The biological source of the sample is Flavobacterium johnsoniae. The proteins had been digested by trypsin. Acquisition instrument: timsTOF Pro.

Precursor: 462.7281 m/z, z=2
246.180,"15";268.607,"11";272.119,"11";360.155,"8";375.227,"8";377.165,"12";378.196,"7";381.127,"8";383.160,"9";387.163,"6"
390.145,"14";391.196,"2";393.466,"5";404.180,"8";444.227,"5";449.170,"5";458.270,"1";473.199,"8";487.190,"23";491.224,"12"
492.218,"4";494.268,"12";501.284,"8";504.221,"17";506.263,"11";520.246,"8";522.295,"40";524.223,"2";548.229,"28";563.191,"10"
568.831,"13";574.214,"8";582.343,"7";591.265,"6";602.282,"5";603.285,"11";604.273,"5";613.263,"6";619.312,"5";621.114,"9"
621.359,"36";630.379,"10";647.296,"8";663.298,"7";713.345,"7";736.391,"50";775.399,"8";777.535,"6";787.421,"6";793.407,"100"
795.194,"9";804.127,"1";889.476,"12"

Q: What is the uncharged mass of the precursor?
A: 923.442 Da, found by subtracting 1.00728 from the m/z and multiplying the difference by 2.

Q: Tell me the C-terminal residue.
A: K = lysine.

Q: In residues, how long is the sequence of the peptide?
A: The peptide has 8 residues.

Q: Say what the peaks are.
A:
793.407 y7
736.391 y6
522.295 y4
621.359 y5
246.180 y2
375.227 y3
775.399 y7-H2O

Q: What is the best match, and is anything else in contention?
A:
* MGDVFEVK: 99%

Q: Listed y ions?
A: y2, y3, y4, y5, y6 and y7.

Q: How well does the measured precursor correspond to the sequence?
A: Calc. m/z 462.7284, error -0.7 ppm.

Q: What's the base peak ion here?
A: m/z 793.407 represents y7, namely the last 7 residues (GDVFEVK), charge 1+.